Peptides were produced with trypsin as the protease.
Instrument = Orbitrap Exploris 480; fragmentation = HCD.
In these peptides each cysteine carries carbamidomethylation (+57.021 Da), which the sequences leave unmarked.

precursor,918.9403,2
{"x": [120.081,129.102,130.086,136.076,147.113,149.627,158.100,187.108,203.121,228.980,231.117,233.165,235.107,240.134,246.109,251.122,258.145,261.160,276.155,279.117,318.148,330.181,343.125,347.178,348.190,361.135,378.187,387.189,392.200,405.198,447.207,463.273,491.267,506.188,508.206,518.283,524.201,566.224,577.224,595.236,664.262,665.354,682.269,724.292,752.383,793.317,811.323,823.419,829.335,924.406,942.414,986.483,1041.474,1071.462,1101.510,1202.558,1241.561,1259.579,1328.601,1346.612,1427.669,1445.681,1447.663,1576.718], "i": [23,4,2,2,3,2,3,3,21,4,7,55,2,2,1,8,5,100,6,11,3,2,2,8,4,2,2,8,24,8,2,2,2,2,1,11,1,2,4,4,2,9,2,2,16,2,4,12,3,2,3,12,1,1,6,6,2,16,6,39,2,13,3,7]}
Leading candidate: IFMVSGTDYASFIEEK, probability 0.99
Mods: none
Elemental formula: C84H125N17O27S
Theoretical neutral mass: 1835.8652 Da
Precursor neutral mass: 1835.866 Da
Residues whose order the peaks leave open: I1-F2
Ion assignments: 147.113 [y1] | 276.155 [y2] | 405.198 [y3] | 518.283 [y4] | 665.354 [y5] | 752.383 [y6] | 823.419 [y7] | 986.483 [y8] | 1101.510 [y9] | 1202.558 [y10] | 1259.579 [y11] | 1346.612 [y12] | 1445.681 [y13] | 1576.718 [y14] | 261.160 [b2] | 392.200 [b3] | 491.267 [b4] | 129.102 [y1-H2O] | 130.086 [y1-NH3] | 258.145 [y2-H2O] | 387.189 [y3-H2O] | 1241.561 [y11-H2O] | 1328.601 [y12-H2O] | 1427.669 [y13-H2O] | 233.165 [a2] | 463.273 [a4] | 187.108 [VS internal] | 203.121 [MV-CO internal] | 231.117 [MV internal] | 235.107 [YA internal] | 246.109 [SGT internal] | 251.122 [FM-CO internal] | 279.117 [FM internal] | 318.148 [MVS internal] | 330.181 [SFI-H2O internal] | 348.190 [SFI internal] | 361.135 [SGTD internal] | 378.187 [FMV internal] | 120.081 [imm(F)] | 136.076 [imm(Y)]